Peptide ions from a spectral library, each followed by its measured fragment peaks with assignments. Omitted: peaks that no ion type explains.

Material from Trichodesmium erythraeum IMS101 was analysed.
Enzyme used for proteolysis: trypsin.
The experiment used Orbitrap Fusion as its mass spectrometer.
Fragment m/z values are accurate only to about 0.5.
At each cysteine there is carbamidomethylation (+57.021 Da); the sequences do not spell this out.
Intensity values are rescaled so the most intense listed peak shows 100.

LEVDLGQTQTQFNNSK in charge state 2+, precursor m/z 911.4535
215.1 34 a2
217.1 32 y2-NH3
243.1 100 b2
342.2 29 b3
445.2 30 y4-NH3
457.2 21 b4
462.2 18 y4
552.3 22 b5-H2O
609.2 41 y5
738.3 30 b7-NH3
838.4 55 y7
949.4 45 y8-NH3
966.5 17 y8 or b9-H2O
1067.4 56 y9
1252.5 44 y11
1365.6 21 y12
Certainty: secure, 99%

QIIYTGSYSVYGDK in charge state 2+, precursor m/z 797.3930
129.1 23 y1-H2O
136.1 65 imm(Y)
214.2 100 a2
224.2 45 b2-H2O
242.1 40 b2
319.1 36 y3
337.1 29 b3-H2O
355.2 40 b3
482.2 92 y4
483.3 21 y4 13C
500.2 16 b4-H2O
581.3 40 y5
668.3 57 y6
788.3 16 prec-H2O(2+)
831.4 20 y7
918.4 26 y8
975.5 72 y9
976.4 25 y9 13C
1076.4 74 y10
1077.5 40 y10 13C
1239.5 50 y11
1240.5 32 y11 13C
1352.5 19 y12
Certainty: secure, 99%

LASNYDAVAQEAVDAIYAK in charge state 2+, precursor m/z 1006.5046
136.1 70 imm(Y)
254.1 44 b3-H2O
381.2 49 y3
494.3 74 y4
565.3 77 y5
664.3 70 b6
680.4 53 y6
718.3 52 b7-NH3
850.5 43 y8
1178.5 100 y11
1277.7 72 y12
Certainty: secure, 99%